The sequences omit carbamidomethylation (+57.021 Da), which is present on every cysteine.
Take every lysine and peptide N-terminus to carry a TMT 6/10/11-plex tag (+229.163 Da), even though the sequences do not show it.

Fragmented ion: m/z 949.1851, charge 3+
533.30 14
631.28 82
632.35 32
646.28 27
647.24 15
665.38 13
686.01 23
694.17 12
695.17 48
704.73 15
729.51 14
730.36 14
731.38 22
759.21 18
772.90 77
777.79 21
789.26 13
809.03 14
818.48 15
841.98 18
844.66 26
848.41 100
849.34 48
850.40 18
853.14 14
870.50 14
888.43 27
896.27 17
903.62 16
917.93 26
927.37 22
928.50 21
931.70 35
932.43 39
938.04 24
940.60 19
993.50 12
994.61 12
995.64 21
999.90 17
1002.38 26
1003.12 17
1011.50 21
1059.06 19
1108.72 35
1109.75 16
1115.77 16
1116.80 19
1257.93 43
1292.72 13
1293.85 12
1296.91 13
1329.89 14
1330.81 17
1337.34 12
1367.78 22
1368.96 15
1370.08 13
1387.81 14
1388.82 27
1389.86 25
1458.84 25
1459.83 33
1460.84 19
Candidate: LDYQVPGITIEPTM(ox)QALVGQLGTR
P(correct): 0.90
Modified residues: oxidation on M14
Calculated monoisotopic mass: 2844.5258 Da
Share of listed intensity explained: 30%
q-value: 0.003
Taxon: Paratrimastix pyriformis
What each peak is: 631.28 y6, 646.28 y12^2+, 1387.81 y13 +P, 759.21 y14^2+ +E, 999.90 y19^2+, 848.41 b5, 1115.77 b8 +PGI, 1329.89 b10 +TI, 1458.84 b11 +E, 731.38 b4-H2O, 927.37 b6-H2O, 1002.38 b7 or b16^2+, 632.35 y6 13C, 849.34 b5 13C

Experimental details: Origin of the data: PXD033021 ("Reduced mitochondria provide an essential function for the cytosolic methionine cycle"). The sample is from Paratrimastix pyriformis. The sample: material: cells; tmt channels: differential centrifugation subcellular fractions (LOPIT). Proteolytic enzyme: trypsin. Peptides were fragmented with CID and the spectra were recorded on Orbitrap Fusion. Expect fragment mass errors of up to 0.5 m/z.